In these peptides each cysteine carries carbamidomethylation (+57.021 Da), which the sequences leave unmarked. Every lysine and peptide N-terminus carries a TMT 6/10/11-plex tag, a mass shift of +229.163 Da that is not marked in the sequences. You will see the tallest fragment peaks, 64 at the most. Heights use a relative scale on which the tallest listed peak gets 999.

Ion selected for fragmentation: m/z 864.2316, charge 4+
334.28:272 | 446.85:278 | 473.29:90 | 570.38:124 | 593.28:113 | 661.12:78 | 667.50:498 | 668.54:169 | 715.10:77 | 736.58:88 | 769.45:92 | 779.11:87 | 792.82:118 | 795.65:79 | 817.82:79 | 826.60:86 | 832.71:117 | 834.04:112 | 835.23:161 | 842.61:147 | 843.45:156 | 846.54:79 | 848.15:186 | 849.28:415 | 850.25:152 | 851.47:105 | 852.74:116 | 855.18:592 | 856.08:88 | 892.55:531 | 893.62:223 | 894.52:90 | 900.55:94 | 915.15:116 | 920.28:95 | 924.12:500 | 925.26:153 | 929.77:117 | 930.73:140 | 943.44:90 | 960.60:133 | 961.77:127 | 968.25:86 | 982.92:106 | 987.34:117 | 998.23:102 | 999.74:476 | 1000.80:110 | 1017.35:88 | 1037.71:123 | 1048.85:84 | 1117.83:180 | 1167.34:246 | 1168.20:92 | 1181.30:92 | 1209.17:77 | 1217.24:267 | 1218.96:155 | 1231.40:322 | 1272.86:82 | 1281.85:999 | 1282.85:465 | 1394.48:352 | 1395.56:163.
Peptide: VQVKDDQEAILTQFCVQTPQPPPK
Estimated confidence: 99%
Modified residues: only the fixed ones
Molecular formula: C146[13C]12H256N35[15N]3O45S
Theoretical neutral mass: 3452.8946 Da
Precursor mass error: +0.8 ppm
Assignments:
ion	m/z
y4 2+	334.28
y6 2+	446.85
y2	473.29
y3	570.38
y4	667.50
y4 isotope	668.54
b9 2+	736.58
y5	795.65
b11 2+	849.28
y6	892.55
y6 isotope	893.62
b14 2+	1037.71
b15 2+	1117.83
b16 2+	1167.34
b17 2+	1231.40
b18-H2O 2+	1272.86
b18 2+	1281.85
b20 2+	1394.48

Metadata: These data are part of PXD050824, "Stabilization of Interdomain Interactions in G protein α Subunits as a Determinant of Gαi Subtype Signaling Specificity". Source organism: Homo sapiens. The peptides come from proteins digested with trypsin. MS2 spectra: CID, acquired on Orbitrap Fusion. Fragments were measured at unit resolution, so match them within 0.5 m/z.